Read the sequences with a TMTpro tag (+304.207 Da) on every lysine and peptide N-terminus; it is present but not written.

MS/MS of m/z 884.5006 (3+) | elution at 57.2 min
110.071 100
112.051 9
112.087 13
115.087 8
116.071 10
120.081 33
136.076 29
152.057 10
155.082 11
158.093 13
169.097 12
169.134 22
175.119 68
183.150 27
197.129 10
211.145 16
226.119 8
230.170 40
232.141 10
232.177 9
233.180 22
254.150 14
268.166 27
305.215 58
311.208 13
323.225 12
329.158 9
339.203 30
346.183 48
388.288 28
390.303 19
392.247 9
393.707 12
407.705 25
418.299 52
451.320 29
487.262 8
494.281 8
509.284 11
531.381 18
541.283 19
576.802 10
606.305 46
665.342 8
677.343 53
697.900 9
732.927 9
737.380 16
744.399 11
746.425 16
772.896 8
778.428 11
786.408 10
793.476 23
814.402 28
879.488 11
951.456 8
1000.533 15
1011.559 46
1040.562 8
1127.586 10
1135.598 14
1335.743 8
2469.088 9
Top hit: LLFDETQGKPAVAVIDNGR
Probability correct: 90%
Modified residues: only the fixed ones | Chemical formula: C106[13C]14H197N27[15N]4O35 | Calculated monoisotopic mass: 2650.4939 Da | Error: -5.3 ppm | Explained intensity: 36% | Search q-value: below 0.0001 | Protein: Structural maintenance of chromosomes flexible hinge domain-containing protein 1 (SMCHD1, A6NHR9) | Residues: 169-187 | Organism: Homo sapiens | Neutral mass: 2650.480 Da | Order taken from the database: F3-D4, E5-K9, P10-V12, A13-D16
Peak labels: [(175.119, "y1"), (232.141, "y2"), (346.183, "y3"), (744.399, "y7"), (1011.559, "y10"), (418.299, "b1"), (531.381, "b2"), (793.476, "b4"), (158.093, "y1-17"), (329.158, "y3-17"), (390.303, "a1"), (268.166, "internal PAV"), (339.203, "internal PAVA"), (112.087, "immonium R-17"), (120.081, "immonium F"), (305.215, "cleaved tag")]

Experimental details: The sample derives from Homo sapiens. The sample: strain: LNCaP; material: nuclear lysate. Protease for the digest: trypsin. The spectra come from Orbitrap Exploris 480, and fragmentation was by HCD.